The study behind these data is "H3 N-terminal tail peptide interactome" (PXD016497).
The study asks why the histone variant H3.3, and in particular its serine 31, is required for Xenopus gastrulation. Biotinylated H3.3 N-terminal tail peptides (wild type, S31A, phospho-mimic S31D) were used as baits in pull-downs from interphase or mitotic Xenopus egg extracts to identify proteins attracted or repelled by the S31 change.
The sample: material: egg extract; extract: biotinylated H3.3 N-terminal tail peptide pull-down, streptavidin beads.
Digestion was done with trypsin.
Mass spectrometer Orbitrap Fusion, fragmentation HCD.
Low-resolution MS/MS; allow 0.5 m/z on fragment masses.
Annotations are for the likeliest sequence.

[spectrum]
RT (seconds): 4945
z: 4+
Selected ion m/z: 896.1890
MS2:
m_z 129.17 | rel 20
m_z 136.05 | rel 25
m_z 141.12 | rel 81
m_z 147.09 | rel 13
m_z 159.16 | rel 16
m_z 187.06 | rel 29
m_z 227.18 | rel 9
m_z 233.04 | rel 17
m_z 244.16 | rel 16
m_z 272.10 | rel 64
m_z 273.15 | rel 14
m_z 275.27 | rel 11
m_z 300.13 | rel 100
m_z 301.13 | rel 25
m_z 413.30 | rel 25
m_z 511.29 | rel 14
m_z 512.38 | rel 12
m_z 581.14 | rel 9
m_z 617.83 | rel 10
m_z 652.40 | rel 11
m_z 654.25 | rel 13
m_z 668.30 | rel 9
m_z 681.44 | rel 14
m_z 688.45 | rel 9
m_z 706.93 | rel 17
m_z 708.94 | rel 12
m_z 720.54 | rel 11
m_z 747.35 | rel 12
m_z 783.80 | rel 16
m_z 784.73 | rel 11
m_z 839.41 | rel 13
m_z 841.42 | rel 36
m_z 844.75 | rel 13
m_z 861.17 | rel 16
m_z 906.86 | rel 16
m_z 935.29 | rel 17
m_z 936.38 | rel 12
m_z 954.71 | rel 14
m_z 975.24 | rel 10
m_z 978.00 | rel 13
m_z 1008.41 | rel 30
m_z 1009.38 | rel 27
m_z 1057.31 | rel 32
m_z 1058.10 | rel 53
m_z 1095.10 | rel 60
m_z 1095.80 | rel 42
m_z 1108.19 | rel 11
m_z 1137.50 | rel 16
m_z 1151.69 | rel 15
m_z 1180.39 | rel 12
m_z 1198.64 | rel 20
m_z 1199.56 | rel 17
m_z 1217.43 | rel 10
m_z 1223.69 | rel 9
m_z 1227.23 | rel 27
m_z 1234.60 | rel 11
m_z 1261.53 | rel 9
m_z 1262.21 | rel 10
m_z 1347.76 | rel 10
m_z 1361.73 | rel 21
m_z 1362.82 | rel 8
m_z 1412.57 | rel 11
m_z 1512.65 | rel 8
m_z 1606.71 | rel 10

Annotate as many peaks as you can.
147.09	y_1
275.27	y_2
511.29	y_4
841.42	y_7
954.71	y_8
1198.64	y_10
1361.73	y_11
681.44	y_11 2+
1606.71	y_13
1137.50	y_19 2+
1008.41	y_25 3+
1057.31	y_26 3+
1095.10	y_27 3+
300.13	b_2
413.30	b_3
129.17	y_1-H2O
272.10	a_2
136.05	imm(Y)
159.16	imm(W)
1199.56	y_10 13C
1362.82	y_11 13C

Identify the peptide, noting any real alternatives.
LWLFGYDEQRQPLTVENMYEDISQDHVKK (99%)

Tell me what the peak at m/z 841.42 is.
Peak m/z 841.42 -> y_7: the last 7 residues (SQDHVKK), charge 1+.

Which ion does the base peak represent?
The peak at m/z 300.13 comes from b_2, that is, the first 2 residues (LW), charge 1+.

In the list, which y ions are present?
y1, y2, y4, y7, y8, y10, y11, y13, y19, y25, y26 and y27.

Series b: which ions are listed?
b2 and b3.